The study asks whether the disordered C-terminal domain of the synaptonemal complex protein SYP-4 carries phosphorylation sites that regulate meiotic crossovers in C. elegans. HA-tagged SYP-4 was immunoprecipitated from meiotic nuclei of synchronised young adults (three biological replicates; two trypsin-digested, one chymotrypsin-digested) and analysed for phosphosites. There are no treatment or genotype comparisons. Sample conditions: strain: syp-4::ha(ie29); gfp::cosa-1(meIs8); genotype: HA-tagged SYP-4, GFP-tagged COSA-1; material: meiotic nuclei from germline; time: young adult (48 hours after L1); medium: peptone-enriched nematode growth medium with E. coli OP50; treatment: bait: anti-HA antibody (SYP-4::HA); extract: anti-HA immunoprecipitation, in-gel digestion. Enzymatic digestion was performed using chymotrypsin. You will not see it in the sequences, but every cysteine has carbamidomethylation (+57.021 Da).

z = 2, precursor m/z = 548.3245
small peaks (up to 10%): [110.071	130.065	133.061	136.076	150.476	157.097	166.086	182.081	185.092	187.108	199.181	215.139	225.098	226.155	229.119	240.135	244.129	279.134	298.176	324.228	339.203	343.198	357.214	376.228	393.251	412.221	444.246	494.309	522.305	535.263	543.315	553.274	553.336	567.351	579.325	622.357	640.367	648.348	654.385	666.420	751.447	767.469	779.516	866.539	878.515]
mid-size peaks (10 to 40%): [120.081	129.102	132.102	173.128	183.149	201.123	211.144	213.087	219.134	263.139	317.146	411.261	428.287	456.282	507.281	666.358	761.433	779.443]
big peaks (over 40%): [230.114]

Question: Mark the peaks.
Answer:
133.061  y1+
230.114  y2+
317.146  y3+
543.315  y5+
640.367  y6+
244.129  b2+
357.214  b3+
456.282  b4+
553.336  b5+
666.420  b6+
866.539  b8+
213.087  y2-NH3+
412.221  y4-H2O+
622.357  y6-H2O+
339.203  b3-H2O+
428.287  a4+
298.176  int. LSP
324.228  int. PIL
411.261  int. PILS

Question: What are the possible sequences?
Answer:
1) KDIVPILSPN [99%]

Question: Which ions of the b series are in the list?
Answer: b2, b3, b4, b5, b6 and b8.

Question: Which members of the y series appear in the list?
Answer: y1, y2, y3, y5 and y6.

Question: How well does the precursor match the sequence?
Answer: Taking 548.3241 as the calculated m/z, the error equals +0.8 ppm.

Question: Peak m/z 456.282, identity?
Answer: The annotation at m/z 456.282 is b4+, which stands for the first 4 residues (KDIV), charge 1+.